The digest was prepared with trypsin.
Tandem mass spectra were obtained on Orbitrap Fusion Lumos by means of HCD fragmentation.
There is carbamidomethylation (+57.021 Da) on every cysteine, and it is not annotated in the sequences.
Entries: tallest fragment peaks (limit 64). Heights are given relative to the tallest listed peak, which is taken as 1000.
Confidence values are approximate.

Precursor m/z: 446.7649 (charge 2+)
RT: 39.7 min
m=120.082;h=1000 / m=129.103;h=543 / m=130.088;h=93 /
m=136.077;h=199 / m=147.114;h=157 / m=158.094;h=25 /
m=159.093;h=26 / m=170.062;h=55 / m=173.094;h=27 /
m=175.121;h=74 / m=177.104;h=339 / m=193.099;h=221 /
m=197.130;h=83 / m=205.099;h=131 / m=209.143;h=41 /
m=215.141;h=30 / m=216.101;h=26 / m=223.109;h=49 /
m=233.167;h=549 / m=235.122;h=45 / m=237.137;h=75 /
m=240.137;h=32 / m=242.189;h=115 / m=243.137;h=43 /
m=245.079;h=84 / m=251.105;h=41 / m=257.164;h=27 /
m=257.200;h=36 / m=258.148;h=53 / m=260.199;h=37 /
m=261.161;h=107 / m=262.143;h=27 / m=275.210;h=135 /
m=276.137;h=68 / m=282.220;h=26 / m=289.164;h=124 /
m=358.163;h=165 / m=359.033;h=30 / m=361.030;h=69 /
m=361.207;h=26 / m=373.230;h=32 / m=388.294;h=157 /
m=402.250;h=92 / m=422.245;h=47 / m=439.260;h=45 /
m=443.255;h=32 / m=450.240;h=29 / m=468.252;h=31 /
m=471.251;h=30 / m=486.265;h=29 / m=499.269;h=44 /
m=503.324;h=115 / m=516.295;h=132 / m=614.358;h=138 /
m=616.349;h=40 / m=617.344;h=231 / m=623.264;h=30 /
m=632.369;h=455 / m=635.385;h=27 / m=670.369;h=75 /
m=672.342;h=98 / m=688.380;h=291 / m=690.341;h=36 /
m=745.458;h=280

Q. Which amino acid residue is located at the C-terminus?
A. That is lysine (K).

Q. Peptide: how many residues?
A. Length: 7 residues.

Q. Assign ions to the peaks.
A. 147.11 is y1 +K, 275.21 is y2 +K, 388.29 is y3 +L, 503.32 is y4 +D, 632.37 is y5 +E, 745.46 is y6 +L, 373.23 is y6++, 261.16 is b2 +FL, 129.10 is y1-H2O, 130.09 is y1-NH3, 257.20 is y2-H2O, 614.36 is y5-H2O, 233.17 is a2, 215.14 is internal LE-CO, 242.19 is internal LK, 243.14 is internal LE, 245.08 is internal ED, 358.16 is internal LED, 471.25 is internal LEDL, 120.08 is imm F

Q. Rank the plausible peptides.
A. FLEDLKK 0.98

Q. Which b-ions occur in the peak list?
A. b2.

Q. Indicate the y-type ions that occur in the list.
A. y1, y2, y3, y4, y5 and y6.

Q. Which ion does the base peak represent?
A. The signal at m/z 120.082 corresponds to imm F, namely the immonium ion of phenylalanine.

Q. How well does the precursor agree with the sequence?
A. The theoretical m/z is 446.7606, which gives an error of +9.7 ppm.